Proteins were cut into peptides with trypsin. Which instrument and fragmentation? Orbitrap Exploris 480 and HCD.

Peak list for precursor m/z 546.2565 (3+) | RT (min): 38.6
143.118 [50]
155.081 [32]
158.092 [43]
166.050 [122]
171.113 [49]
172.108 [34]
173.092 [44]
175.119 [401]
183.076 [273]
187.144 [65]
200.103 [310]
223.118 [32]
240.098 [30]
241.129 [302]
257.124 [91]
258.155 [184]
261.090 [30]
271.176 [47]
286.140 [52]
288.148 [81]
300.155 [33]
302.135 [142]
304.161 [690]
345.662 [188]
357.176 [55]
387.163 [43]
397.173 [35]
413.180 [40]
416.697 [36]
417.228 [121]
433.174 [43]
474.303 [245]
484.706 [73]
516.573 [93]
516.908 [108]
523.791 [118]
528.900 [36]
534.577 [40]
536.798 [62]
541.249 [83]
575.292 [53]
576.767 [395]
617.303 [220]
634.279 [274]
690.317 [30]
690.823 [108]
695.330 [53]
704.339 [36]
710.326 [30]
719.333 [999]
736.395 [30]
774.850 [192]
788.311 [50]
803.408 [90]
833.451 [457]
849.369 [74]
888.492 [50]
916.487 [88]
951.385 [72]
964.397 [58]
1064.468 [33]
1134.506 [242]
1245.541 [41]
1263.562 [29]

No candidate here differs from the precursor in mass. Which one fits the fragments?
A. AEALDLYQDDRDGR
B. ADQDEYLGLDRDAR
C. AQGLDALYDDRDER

Candidate C.

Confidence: 0.99
What each peak is:
ion	m/z
y(12) 2+	719.333
y(2)	304.161
y(1)	175.119
y(9) 2+	576.767
b(2)	200.103
y(10) 2+	634.279
b(2)-NH3	183.076
y(13)-NH3 2+	774.850
y(5) 2+	345.662
y(11) 2+	690.823
b(3)	257.124
y(8) 2+	541.249
y(4) 2+	288.148
y(7) 2+	484.706
y(7)-NH3	951.385
internal GLDA	357.176
y(4)	575.292
internal GLD	286.140
internal GL-CO	143.118
y(6)-NH3	788.311
internal GL	171.113
y(1)-NH3	158.092
internal DDR	387.163
a(2)	172.108
y(8)-NH3	1064.468
internal LDA	300.155
y(12)-H2O 2+	710.326
y(5)	690.317
b(3)-NH3	240.098
Likely also present: TRPFDSVLR (2+), giving b(2) 258.155, y(4) 474.303, b(5) 617.303, b(6) 704.339, y(6) 736.395, b(7) 803.408, y(7) 833.451, b(8) 916.487